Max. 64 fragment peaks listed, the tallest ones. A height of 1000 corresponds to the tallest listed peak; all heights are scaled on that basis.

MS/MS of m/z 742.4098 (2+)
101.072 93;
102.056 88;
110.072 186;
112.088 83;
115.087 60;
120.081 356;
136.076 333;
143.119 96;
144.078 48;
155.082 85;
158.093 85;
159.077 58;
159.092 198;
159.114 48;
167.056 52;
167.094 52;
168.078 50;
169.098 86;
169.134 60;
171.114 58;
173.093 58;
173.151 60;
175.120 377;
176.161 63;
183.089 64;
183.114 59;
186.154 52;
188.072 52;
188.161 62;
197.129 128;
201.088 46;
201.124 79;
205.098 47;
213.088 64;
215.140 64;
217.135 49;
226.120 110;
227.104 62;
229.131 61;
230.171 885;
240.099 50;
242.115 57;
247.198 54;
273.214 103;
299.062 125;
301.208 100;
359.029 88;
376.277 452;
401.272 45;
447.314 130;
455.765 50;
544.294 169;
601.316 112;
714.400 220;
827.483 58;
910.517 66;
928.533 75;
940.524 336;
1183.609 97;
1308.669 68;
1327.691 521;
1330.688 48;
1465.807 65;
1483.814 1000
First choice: (tmt)-AGADGILTYFAR (confidence 0.99)
Explained intensity: 52%
Bond coverage: 7 of 11
Protein: Delta-aminolevulinic acid dehydratase (hemB, Q0K650)
Organism: Cupriavidus necator
Peak labels:
  1483.81 precursor
  230.17 whole tag
  175.12 y1
  120.08 F immonium
  940.52 y8
  136.08 Y immonium
  714.40 b6
  544.29 b4
  601.32 b5
  273.21 a1
  301.21 b1
  1183.61 y11
  158.09 y1-NH3
  112.09 R-NH3 immonium
  928.53 b8
  910.52 b8-H2O
  229.13 y2-NH3
  827.48 b7
  401.27 a3

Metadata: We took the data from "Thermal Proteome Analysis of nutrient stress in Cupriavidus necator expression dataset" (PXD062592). The sample comes from Cupriavidus necator H16. The sample: strain: H16; material: cells. Proteins were subjected to digestion with trypsin. The mass spectrometer was Q Exactive. Fragment peaks have been charge-reduced to 1+ wherever their charge could be determined.